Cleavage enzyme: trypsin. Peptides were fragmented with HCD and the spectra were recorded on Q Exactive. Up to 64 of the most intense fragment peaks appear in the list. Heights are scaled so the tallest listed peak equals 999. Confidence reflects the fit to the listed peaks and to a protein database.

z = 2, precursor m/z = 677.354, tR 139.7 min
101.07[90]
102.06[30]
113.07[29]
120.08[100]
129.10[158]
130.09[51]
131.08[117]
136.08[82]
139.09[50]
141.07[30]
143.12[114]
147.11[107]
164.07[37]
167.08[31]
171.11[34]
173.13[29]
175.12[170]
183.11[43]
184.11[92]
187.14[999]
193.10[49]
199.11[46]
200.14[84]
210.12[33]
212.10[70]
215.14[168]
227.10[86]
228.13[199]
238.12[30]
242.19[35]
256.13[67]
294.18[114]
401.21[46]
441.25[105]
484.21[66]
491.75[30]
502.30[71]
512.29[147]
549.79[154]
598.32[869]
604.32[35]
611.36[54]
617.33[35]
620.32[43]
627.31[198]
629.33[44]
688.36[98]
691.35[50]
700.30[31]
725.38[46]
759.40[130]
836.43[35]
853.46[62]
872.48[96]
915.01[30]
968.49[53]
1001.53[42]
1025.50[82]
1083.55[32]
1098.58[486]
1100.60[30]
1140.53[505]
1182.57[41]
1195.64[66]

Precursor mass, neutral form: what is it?
1352.693 Da = 2 × (m/z − 1.00728).

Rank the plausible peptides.
[+57.0215]-TPPELAADIVDR, 0.85

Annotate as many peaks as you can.
102.06 -> imm(E); 131.08 -> a1; 175.12 -> y1; 228.13 -> a2; 238.12 -> b2-H2O; 256.13 -> b2; 502.30 -> y4; 549.79 -> y10^2+; 598.32 -> y11^2+; 617.33 -> y5; 688.36 -> y6; 759.40 -> y7; 872.48 -> y8; 1001.53 -> y9; 1098.58 -> y10; 1195.64 -> y11

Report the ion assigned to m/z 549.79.
The peak at m/z 549.79 belongs to y10^2+, i.e. the last 10 residues (PELAADIVDR), charge 2+.

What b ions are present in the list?
b2.

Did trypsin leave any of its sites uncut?
None were missed.